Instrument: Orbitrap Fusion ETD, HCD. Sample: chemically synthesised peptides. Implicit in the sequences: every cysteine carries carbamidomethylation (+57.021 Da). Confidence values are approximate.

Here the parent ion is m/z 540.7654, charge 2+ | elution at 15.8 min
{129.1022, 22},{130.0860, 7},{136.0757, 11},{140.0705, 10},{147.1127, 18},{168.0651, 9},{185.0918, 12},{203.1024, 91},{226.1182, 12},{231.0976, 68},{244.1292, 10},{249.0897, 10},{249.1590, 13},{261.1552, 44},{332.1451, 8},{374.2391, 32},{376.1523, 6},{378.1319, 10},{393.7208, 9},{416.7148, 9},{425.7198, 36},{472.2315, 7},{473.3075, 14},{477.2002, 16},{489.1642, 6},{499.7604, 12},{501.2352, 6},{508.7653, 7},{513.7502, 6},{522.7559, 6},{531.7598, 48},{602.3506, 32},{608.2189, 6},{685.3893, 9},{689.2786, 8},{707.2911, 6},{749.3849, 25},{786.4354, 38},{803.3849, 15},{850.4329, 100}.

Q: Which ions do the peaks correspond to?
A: y1 +K at 147.1127; y2 +N at 261.1552; y3 +I at 374.2391; y4 +V at 473.3075; y5 +E at 602.3506; y6 +M(+15.99) at 749.3849; y7 +T at 850.4329; y7²⁺ at 425.7198; b2 +TE at 231.0976; b3 +T at 332.1451; b5 +M(+15.99)E at 608.2189; b6 +V at 707.2911; y1-H2O at 129.1022; y1-NH3 at 130.0860; y2-NH3 at 244.1292; y6-CH4SO at 685.3893; y7-CH4SO at 786.4354; y7-CH4SO²⁺ at 393.7208; y7-H2O²⁺ at 416.7148; b6-H2O at 689.2786; a2 at 203.1024; precursor-CH4SO²⁺ at 508.7653; precursor-H2O²⁺ at 531.7598; internal-TM(+15.99) at 249.0897; internal-M(+15.99)EV at 376.1523; internal-ETM(+15.99) at 378.1319; internal-TM(+15.99)EV at 477.2002

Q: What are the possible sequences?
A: TETM(+15.99)EVINK
Confidence: almost certain

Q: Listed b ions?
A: b2, b3, b5 and b6.

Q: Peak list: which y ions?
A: y1, y2, y3, y4, y5, y6 and y7.

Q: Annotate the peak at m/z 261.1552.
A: The peak at m/z 261.1552 is the ion y2, which here means the last 2 residues (NK), charge 1+.

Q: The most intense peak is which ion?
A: m/z 850.4329 corresponds to y7, i.e. the last 7 residues (TMEVINK), charge 1+.